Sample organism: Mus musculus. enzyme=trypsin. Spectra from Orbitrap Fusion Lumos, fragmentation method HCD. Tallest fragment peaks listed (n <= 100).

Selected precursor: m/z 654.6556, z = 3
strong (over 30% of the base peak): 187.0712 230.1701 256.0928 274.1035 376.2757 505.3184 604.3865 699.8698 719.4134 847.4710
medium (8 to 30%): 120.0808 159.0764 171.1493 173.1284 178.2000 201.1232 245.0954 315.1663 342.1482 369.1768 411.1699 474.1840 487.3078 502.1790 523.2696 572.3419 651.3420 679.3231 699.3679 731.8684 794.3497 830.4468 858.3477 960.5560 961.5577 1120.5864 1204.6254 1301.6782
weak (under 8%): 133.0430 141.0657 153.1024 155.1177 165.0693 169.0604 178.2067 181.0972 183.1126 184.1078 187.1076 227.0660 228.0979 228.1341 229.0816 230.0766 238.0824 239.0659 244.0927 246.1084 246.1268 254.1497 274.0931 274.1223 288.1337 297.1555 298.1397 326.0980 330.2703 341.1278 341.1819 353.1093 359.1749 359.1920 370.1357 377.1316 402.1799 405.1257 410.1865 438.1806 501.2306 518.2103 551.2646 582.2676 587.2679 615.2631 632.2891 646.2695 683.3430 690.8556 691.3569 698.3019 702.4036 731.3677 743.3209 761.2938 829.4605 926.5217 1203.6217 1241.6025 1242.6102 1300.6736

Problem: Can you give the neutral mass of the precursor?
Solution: The value is 1960.945 Da, the product of (m/z − 1.00728) and 3.

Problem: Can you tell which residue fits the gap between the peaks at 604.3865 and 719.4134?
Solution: With a residue mass of 115.0269, aspartate (D) matches the gap of 115.0269.

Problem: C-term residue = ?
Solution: That is lysine (K).

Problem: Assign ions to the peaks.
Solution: 376.2757 y1+ +K(+229.16) | 505.3184 y2+ +E | 604.3865 y3+ +V | 719.4134 y4+ +D | 847.4710 y5+ +Q | 960.5560 y6+ +L | 1120.5864 y7+ +C(+57.02) | 731.3677 y10++ +PPM(+15.99) | 187.0712 b2+ +DA | 274.1035 b3+ +S | 501.2306 b5+ +IN | 487.3078 y2-H2O+ | 829.4605 y5-H2O+ | 830.4468 y5-NH3+ | 1203.6217 y8-CH4SO+ | 1300.6736 y9-CH4SO+ | 699.3679 y10-CH4SO++ | 169.0604 b2-H2O+ | 256.0928 b3-H2O+ | 369.1768 b4-H2O+ | 159.0764 a2+ | 246.1084 a3+ | 173.1284 internal SI-CO | 183.1126 internal SI-H2O | 201.1232 internal SI | 228.1341 internal IN | 244.0927 internal QD | 245.0954 internal PM(+15.99) | 246.1268 internal C(+57.02)L-CO | 274.1223 internal C(+57.02)L | 297.1555 internal SIN-H2O | 315.1663 internal SIN | 342.1482 internal PPM(+15.99) | 402.1799 internal C(+57.02)LQ | 405.1257 internal PM(+15.99)C(+57.02) | 502.1790 internal PPM(+15.99)C(+57.02) | 518.2103 internal PM(+15.99)C(+57.02)L | 615.2631 internal PPM(+15.99)C(+57.02)L | 646.2695 internal PM(+15.99)C(+57.02)LQ | 743.3209 internal PPM(+15.99)C(+57.02)LQ | 761.2938 internal PM(+15.99)C(+57.02)LQD | 133.0430 imm(C(cam)) | 230.1701 tag ion | 731.8684 y10++ iso1 | 961.5577 y6+ iso1 | 1204.6254 y8-CH4SO+ iso1

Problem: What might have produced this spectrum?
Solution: DASINPPM(+15.99)C(+57.02)LQDVEK(+229.16) [90%]

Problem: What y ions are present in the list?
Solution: y1, y2, y3, y4, y5, y6, y7 and y10.

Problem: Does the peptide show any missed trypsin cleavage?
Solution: Count: 0.

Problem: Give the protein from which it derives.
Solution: Carboxylesterase 3B (Ces3b, Q8VCU1), residues 92 to 106.